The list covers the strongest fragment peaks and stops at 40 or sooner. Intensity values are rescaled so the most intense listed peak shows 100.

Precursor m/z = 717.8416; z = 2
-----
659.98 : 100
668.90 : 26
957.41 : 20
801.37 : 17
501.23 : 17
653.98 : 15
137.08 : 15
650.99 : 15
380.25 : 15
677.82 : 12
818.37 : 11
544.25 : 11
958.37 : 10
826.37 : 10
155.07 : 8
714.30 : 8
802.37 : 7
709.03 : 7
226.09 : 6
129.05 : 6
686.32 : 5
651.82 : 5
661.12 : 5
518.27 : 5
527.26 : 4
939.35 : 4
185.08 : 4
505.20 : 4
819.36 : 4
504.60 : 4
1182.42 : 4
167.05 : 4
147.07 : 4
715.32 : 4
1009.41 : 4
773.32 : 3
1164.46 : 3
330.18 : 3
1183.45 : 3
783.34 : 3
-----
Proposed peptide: R[Label:13C(6)15N(4)]YPSSISSS[Phospho]PQK[Label:13C(6)15N(2)], probability 85% / R[Label:13C(6)15N(4)]YPSSISS[Phospho]SPQK[Label:13C(6)15N(2)], probability 10%
Positional isomers that this scan does not fully resolve.
Molecular formula: C45[13C]12H94N11[15N]6O23P; Calculated mass: 1433.6671 Da; Mass error: +1.1 ppm; Share of listed intensity explained: 41%; Bonds covered: 5 of 11; From protein: Ubiquitin-associated protein 2-like (UBAP2L, Q14157); Position in protein: 601-612; Protein's organism: Homo sapiens; Neutral mass: 1433.669 Da; Stretches of unproven order: R1-Y2, P3-I6, S8-S9, P10-Q11
Fragment matches (first sequence):
-----
659.98 : 100 = ?
668.90 : 26 = p-H3PO4^2+
957.41 : 20 = b9-H3PO4
801.37 : 17 = b7
501.23 : 17 = ?
653.98 : 15 = ?
137.08 : 15 = y1-H2O
650.99 : 15 = ?
380.25 : 15 = y3
677.82 : 12 = ?
818.37 : 11 = ?
544.25 : 11 = y10-H2O^2+
958.37 : 10 = b9-H3PO4 isotope
826.37 : 10 = ?
155.07 : 8 = y1
714.30 : 8 = b6
802.37 : 7 = b7 isotope
709.03 : 7 = p-H2O^2+
226.09 : 6 = ?
129.05 : 6 = ?
686.32 : 5 = a6
651.82 : 5 = ?
661.12 : 5 = ?
518.27 : 5 = ?
527.26 : 4 = ?
939.35 : 4 = ?
185.08 : 4 = ?
505.20 : 4 = ?
819.36 : 4 = ?
504.60 : 4 = ?
1182.42 : 4 = b11-H3PO4
167.05 : 4 = ?
147.07 : 4 = ?
715.32 : 4 = b6 isotope
1009.41 : 4 = ?
773.32 : 3 = a7
1164.46 : 3 = ?
330.18 : 3 = b2
1183.45 : 3 = b11-H3PO4 isotope
783.34 : 3 = b7-H2O
-----

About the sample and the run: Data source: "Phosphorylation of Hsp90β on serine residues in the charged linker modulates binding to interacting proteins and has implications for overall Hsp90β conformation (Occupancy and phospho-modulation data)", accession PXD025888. Organism(s): Homo sapiens. The measurements were made on Orbitrap Fusion. Fragment masses are of low resolution, good to about 0.5 m/z.